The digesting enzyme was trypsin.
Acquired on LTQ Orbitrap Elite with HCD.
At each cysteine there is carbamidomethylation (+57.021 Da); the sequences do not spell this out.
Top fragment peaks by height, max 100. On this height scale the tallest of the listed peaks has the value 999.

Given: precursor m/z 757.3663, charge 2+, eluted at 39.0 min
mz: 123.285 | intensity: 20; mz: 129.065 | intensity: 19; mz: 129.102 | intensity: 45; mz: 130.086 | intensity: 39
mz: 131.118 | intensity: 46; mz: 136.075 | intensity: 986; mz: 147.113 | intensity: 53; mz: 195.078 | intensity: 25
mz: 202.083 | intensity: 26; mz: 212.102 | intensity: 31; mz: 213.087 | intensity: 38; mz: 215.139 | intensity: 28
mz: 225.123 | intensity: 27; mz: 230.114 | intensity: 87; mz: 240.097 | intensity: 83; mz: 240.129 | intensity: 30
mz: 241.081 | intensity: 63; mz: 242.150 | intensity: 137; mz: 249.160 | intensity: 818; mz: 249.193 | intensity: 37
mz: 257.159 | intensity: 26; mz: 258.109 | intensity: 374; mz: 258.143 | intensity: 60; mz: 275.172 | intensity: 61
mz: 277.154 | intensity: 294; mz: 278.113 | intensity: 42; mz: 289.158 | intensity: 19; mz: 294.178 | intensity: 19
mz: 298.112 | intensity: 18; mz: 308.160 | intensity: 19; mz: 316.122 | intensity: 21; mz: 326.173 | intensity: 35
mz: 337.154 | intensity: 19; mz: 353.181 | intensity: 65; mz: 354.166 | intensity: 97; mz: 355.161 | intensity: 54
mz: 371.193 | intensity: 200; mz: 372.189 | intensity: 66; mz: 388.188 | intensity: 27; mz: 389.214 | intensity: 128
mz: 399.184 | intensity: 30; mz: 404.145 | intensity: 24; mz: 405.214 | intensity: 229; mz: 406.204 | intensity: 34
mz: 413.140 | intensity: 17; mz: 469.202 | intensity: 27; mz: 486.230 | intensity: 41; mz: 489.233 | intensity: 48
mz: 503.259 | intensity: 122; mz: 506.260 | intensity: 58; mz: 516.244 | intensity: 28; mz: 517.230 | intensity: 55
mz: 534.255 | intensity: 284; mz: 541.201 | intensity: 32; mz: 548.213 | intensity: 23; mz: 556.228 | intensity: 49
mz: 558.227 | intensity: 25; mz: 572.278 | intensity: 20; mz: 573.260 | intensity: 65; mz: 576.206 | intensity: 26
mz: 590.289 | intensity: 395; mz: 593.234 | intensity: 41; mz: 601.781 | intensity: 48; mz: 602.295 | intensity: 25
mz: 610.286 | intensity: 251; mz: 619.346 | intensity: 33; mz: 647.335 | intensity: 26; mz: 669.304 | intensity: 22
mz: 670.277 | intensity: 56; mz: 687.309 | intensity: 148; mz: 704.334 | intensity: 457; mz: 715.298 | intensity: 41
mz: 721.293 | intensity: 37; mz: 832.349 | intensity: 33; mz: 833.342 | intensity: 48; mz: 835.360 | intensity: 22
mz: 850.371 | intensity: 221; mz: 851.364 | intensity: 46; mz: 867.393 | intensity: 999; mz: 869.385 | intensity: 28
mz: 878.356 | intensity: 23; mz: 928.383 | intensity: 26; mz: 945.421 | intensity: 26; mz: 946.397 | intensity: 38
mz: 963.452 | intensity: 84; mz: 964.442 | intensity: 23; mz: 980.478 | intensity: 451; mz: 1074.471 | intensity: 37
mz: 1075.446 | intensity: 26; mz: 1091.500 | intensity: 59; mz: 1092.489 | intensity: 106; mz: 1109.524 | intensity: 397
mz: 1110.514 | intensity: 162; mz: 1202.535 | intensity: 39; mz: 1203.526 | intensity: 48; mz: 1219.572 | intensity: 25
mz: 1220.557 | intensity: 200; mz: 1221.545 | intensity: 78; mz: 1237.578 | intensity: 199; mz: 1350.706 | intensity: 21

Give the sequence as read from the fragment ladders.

The 2+ precursor ion, m/z 757.3663, has neutral mass 1512.718 Da.

y series read C-terminus first; origin at water plus a proton (19.018):
y1 147.113: +128.095 = K
y2 275.172: +128.059 = Q
y3 389.214: +114.042 = N
y4 503.259: +114.045 = N
y5 590.289: +87.030 = S
y6 704.334: +114.045 = N
y7 867.393: +163.059 = Y
y8 980.478: +113.085 = L/I
y9 1109.524: +129.046 = E
y10 1237.578: +128.054 = Q
From the last y ion to the intact peptide (MH+): 276.15 = possibly L/I + Y (order not shown)

For the b series, read from the N-terminus and start from a proton (1.007):
b2 277.154: +276.147 = possibly L/I + Y (order not shown)
b3 405.214: +128.060 = Q
b4 534.255: +129.041 = E
b5 647.335: +113.080 = L/I

So far the sequence reads {276.147}QELYNSNNQK, with masses in place of the unread parts. L = Leu or Ile.

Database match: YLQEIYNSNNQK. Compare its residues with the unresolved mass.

The gap of 276.147 is YL, calculated 276.147.
The whole peptide comes to 1512.721 Da, against 1512.718 measured.

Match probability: 99%
Assignments: 129.102 [y1-18], 130.086 [y1-17], 136.075 [imm Y], 147.113 [y1], 202.083 [internal-NS], 230.114 [internal-QE-28], 240.097 [internal-QE-18], 242.150 [internal-LQ], 249.160 [a2], 257.159 [y2-18], 258.109 [internal-QE], 258.143 [y2-17], 275.172 [y2], 277.154 [b2], 278.113 [internal-YN], 353.181 [internal-LQE-18], 371.193 [internal-LQE], 372.189 [y3-17], 388.188 [b3-17], 389.214 [y3], 405.214 [b3], 486.230 [y4-17], 503.259 [y4], 506.260 [a4], 516.244 [b4-18], 517.230 [b4-17], 534.255 [b4], 572.278 [y5-18], 573.260 [y5-17], 590.289 [y5], 610.286 [y10-18^2+], 619.346 [a5], 647.335 [b5], 687.309 [y6-17], 704.334 [y6], 850.371 [y7-17], 867.393 [y7], 963.452 [y8-17], 980.478 [y8], 1091.500 [y9-18], 1092.489 [y9-17], 1109.524 [y9], 1219.572 [y10-18], 1220.557 [y10-17], 1221.545 [b10-18], 1237.578 [y10]